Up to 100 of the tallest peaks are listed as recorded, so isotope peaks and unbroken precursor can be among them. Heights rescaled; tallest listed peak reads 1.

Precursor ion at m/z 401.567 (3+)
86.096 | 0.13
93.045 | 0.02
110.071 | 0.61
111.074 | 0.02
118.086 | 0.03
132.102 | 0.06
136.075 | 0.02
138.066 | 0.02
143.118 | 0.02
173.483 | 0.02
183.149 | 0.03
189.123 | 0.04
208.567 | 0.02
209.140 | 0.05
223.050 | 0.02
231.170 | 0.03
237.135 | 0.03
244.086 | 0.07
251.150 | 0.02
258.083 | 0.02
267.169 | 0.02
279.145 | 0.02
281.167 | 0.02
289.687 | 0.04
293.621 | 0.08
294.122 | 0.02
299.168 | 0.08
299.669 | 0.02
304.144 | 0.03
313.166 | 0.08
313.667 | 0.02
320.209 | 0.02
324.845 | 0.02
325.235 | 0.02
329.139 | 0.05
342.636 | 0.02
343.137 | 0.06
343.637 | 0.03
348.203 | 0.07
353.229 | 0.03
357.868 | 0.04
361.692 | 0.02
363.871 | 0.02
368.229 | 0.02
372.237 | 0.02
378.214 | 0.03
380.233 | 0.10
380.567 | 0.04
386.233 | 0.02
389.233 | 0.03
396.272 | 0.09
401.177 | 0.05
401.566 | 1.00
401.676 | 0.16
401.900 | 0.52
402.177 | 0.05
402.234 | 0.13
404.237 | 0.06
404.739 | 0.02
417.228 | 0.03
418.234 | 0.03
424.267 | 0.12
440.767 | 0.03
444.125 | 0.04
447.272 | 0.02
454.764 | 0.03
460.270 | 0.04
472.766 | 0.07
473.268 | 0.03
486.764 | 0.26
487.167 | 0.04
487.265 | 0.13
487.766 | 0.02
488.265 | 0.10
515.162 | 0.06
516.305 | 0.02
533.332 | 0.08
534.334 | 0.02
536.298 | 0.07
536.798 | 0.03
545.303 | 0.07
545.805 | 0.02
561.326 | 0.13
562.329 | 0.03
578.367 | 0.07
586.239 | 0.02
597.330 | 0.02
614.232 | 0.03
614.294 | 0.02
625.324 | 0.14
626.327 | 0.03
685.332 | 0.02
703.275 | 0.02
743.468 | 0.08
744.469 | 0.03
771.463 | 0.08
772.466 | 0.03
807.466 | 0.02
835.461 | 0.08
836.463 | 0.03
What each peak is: precursor(3+) = 401.566, immonium H = 110.071, precursor(3+)+i = 401.900, b8(2+) = 486.764, b5 = 625.324, b5-CH4SO = 561.326, precursor(3+)+2i = 402.234, immonium L/I = 86.096, b8(2+)+i = 487.265, b4-CH4SO = 424.267, precursor-CH4SO(3+) = 380.233, b7-CH4SO = 771.463, b5(2+) = 313.166, b7 = 835.461, b9(2+) = 536.298, y5 = 578.367, int. HPL = 348.203, y1 = 132.102, y5(2+) = 289.687, precursor-CH4SO(3+)+i = 380.567, y2 = 231.170, b9(2+)+i = 536.798, b5+i = 626.327, b7+i = 836.463, b3 = 417.228, b7-CH4SO+i = 772.466, b3-CH4SO = 353.229, b5-CH4SO+i = 562.329, a3 = 389.233, b2 = 304.144, int. PLHV = 447.272, y3 = 368.229, b8(2+)+2i = 487.766, immonium H+i = 111.074, a7 = 807.466, b5(2+)+i = 313.667, b6(2+) = 361.692, a5 = 597.330
Candidate sequences:
* RM(+15.99)LAHPLHVI	secure
PTMs: oxidation on M2; Formula: C54H91N17O12S; Monoisotopic mass: 1201.6754 Da; Explained intensity: 65%; Protein match: Mitochondrial carrier homolog 1 (MTCH1, Q9NZJ7); Organism: Homo sapiens; Order taken from the database: R1-M2, A4-H5

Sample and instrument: Sample species: Homo sapiens. Sample details: run type: fraction series; strain: SK-N-MC expressing HLA-A*02:01; material: cells; health: Ewing sarcoma; treatment: interferon gamma; dose: 100 IU/mL; time: 24 h; extract: HLA class I peptides (bb7.2 immunoprecipitation); fraction: 1. No protease was used to prepare these peptides. Spectra were acquired by HCD fragmentation; the instrument was Orbitrap Fusion.